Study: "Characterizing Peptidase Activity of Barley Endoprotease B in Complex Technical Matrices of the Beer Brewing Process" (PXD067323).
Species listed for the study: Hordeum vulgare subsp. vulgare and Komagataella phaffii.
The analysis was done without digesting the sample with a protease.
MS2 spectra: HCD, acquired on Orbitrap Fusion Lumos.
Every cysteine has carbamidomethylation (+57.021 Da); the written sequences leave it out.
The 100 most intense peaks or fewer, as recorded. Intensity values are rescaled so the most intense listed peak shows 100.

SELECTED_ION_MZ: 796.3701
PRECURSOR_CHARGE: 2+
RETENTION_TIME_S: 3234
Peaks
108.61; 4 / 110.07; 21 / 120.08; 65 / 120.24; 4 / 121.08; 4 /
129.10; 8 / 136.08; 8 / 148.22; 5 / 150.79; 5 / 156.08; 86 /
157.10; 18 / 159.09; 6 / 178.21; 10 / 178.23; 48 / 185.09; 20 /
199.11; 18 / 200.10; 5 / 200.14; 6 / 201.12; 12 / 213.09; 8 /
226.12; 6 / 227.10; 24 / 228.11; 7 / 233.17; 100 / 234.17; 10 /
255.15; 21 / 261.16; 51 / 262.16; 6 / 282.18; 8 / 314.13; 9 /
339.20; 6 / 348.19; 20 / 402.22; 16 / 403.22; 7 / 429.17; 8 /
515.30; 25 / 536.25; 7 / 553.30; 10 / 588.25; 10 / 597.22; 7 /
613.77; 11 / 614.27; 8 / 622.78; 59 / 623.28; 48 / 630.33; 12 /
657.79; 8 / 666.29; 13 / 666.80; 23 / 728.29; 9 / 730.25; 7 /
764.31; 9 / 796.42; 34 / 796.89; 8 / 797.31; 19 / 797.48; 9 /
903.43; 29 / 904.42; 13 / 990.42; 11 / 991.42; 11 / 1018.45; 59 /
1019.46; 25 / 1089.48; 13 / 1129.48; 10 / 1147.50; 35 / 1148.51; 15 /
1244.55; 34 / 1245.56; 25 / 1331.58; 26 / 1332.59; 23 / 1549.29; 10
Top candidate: FISPEDGSEDLFVH - very high
Modifications: none; Molecular formula: C72H102N16O25; Monoisotopic mass: 1590.7202 Da; Mass error: +3.4 ppm; Matched intensity: 72%; Bond coverage: 10 of 13; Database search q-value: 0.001; From protein: Predicted protein (F2DD34); Species: Hordeum vulgare; Measured neutral mass: 1590.726 Da; Order not fixed by the main ion series: F1-I2, G7-E9
Fragment matches: immonium H = 110.07, immonium F = 120.08, immonium F+i = 121.08, y1 = 156.08, int(SP-CO) = 157.10, int(SP) = 185.09, int(PE-CO) = 199.11, int(IS) = 201.12, int(PE) = 227.10, int(PE)+i = 228.11, a2 = 233.17, a2+i = 234.17, y2 = 255.15, b2 = 261.16, b2+i = 262.16, int(SPE) = 314.13, b3 = 348.19, y3 = 402.22, y3+i = 403.22, y4 = 515.30, y11-H2O^2 = 613.77, y11^2 = 622.78, y11^2+i = 623.28, y5 = 630.33, y12^2 = 666.29, y8 = 903.43, y9 = 1018.45, y9+i = 1019.46, y10-H2O = 1129.48, y10 = 1147.50, y10+i = 1148.51, y11 = 1244.55, y11+i = 1245.56, y12 = 1331.58, y12+i = 1332.59